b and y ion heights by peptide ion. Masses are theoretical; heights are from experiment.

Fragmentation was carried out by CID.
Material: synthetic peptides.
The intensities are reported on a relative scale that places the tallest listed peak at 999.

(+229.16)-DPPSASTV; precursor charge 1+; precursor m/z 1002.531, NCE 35
345.1971 110 b1+
442.2499 20 b2+
561.2878 30 y6+
626.3347 40 b4+
658.3406 999 y7+
697.3718 90 b5+
784.4039 70 b6+
885.4515 80 b7+

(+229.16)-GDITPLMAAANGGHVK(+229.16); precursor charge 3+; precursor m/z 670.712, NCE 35
287.1917 10 b1+
306.7052 200 y3++
335.2159 110 y4++
363.7266 170 y5++
376.2757 999 y1+
402.2186 180 b2+
420.7481 240 y6++
456.2667 180 y7++
475.3441 709 y2+
491.7852 180 y8++
515.3027 360 b3+
527.3038 130 y9++
592.8240 100 y10++
612.4031 290 y3+
616.3503 300 b4+
649.3660 310 y11++
697.8924 120 y12++
713.4031 10 b5+
726.4460 410 y5+
748.4163 60 y13++
768.3955 769 b14++
804.9583 200 y14++
817.9297 659 b15++
826.4872 480 b6+
840.4889 380 y6+
862.4717 20 y15++
911.5260 270 y7+
957.5276 170 b7+
982.5632 90 y8+
1028.5648 150 b8+
1053.6002 50 y9+
1099.6019 130 b9+
1170.6390 110 b10+
1184.6407 30 y10+
1284.6819 50 b11+
1341.7034 20 b12+
1394.7776 10 y12+
1398.7249 90 b13+

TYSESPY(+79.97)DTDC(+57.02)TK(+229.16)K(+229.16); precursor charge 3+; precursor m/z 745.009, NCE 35
265.1183 40 b2+
352.1503 20 b3+
367.2704 20 y2++
376.2757 40 y1+
417.7943 20 y3++
481.1929 30 b4+
497.8096 80 y4++
568.2249 40 b5+
605.8469 50 y6++
663.3604 50 y7++
665.2777 70 b6+
733.5336 240 y2+
784.8752 70 y8++
833.4016 999 y9++
834.5813 290 y3+
876.9176 669 y10++
929.3762 10 b13++
941.4389 40 y11++
984.9550 420 y12++
994.6119 20 y4+

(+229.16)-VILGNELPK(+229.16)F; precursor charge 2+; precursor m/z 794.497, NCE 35
329.2386 380 b1+
431.7654 20 y5++
442.3227 400 b2+
488.7869 30 y6++
517.2976 10 y7++
523.3442 60 y2+
555.4067 310 b3+
573.8397 40 y8++
612.4282 210 b4+
620.3969 999 y3+
630.3817 170 y9++
711.9579 330 b9++
726.4711 270 b5+
733.4810 420 y4+
855.5137 450 b6+
862.5236 60 y5+
968.5978 559 b7+
976.5665 130 y6+
1033.5880 490 y7+
1065.6505 20 b8+
1146.6720 340 y8+
1259.7561 300 y9+
1422.9084 10 b9+

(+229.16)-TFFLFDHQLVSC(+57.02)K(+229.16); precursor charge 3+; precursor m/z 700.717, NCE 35
376.2757 107 y1+
478.2863 36 b2+
482.2784 18 y6++
536.3064 250 y2+
569.3002 268 b7++
623.3384 999 y3+
625.3547 89 b3+
633.3295 18 b8++
681.8555 143 y9++
689.8715 482 b9++
722.4068 714 y4+
738.4388 107 b4+
739.4057 428 b10++
782.9217 125 b11++
835.4909 589 y5+
862.9370 36 b12++
885.5072 89 b5+
963.5494 178 y6+
1000.5341 375 b6+
1137.5930 107 b7+

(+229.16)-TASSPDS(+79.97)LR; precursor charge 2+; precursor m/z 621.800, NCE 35
175.1190 50 y1+
285.6178 40 y4++
288.2030 999 y2+
331.2179 170 b1+
334.1442 20 y5++
377.6602 110 y6++
402.2550 190 b2+
421.1762 20 y7++
455.2014 360 y3+
456.6948 80 y8++
489.2870 270 b3+
570.2283 220 y4+
576.3190 539 b4+
667.2811 240 y5+
673.3718 90 b5+
754.3131 100 y6+
788.3987 899 b6+
841.3452 120 y7+
912.3823 70 y8+
955.3971 80 b7+
1068.4812 130 b8+

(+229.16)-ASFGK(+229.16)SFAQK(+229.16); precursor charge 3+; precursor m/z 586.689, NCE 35
188.6415 30 y1++
252.6708 20 y2++
301.2073 170 b1+
376.2757 460 y1+
388.2393 130 b2+
475.2972 230 b5++
504.3343 330 y2+
518.8132 270 b6++
535.3077 200 b3+
575.3714 410 y3+
592.3292 340 b4+
612.3793 320 y7++
627.8660 270 b8++
685.9135 300 y8++
691.8953 270 b9++
722.4398 250 y4+
729.4294 999 y9++
809.4719 330 y5+
949.5871 20 b5+
1183.6876 20 b7+
1254.7247 30 b8+
1370.8197 20 y8+

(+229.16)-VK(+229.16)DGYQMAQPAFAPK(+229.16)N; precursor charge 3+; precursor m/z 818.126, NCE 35
329.2386 10 b1+
401.2654 150 b3++
487.2870 90 y7++
511.3078 20 b5++
551.3163 10 y8++
575.3370 90 b6++
586.8349 20 y9++
587.3714 280 y3+
640.8573 130 b7++
658.4086 120 y4+
676.3759 270 b8++
686.4965 30 b2+
716.3845 10 y11++
740.4052 999 b9++
788.9315 60 b10++
797.9161 20 y12++
801.5234 90 b3+
805.4769 70 y5+
824.4501 90 b11++
876.5141 50 y6+
883.9403 40 y14++
897.9843 160 b12++
933.5029 240 b13++
973.5668 599 y7+
1021.6083 10 b5+
1062.5692 10 y15++
1101.6254 40 y8+
1149.6669 50 b6+
1172.6625 30 y9+
1280.7073 20 b7+
1351.7444 50 b8+
1479.8030 90 b9+
1651.8464 10 y13+

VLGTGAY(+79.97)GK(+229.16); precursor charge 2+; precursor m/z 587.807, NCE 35
213.1598 90 b2+
270.1812 40 b3+
371.2289 120 b4+
374.1856 80 y4++
376.2757 280 y1+
402.6964 340 y5++
428.2504 50 b5+
433.2972 440 y2+
453.2202 480 y6++
481.7309 999 y7++
499.2875 80 b6+
538.2729 360 y8++
676.3268 500 y3+
742.3171 110 b7+
747.3640 260 y4+
799.3386 60 b8+
804.3854 679 y5+
905.4331 30 y6+
962.4546 160 y7+

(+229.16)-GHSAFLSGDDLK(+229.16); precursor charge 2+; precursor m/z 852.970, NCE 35
287.1917 50 b1+
376.2757 180 y1+
424.2506 130 b2+
488.7793 40 y7++
489.3598 999 y2+
493.7665 50 b8++
511.2826 140 b3+
582.3197 230 b4+
604.3867 549 y3+
608.7935 10 b10++
709.8775 60 y11++
719.4137 80 y4+
729.3881 360 b5+
776.4351 200 y5+
842.4722 200 b6+
863.4672 270 y6+
929.5042 90 b7+
976.5513 260 y7+
986.5257 30 b8+
1101.5526 480 b9+
1123.6196 240 y8+
1194.6567 180 y9+
1216.5796 739 b10+
1281.6888 200 y10+
1329.6637 100 b11+
1418.7477 50 y11+

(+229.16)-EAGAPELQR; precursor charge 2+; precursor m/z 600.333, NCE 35
175.1190 90 y1+
303.1775 30 y2+
357.2007 20 y6++
359.2128 340 b1+
416.2616 659 y3+
430.2499 180 b2+
487.2714 220 b3+
545.3042 20 y4+
558.3085 849 b4+
642.3569 240 y5+
655.3613 40 b5+
713.3940 80 y6+
770.4155 300 y7+
784.4039 999 b6+
841.4526 589 y8+
897.4879 300 b7+
1025.5465 280 b8+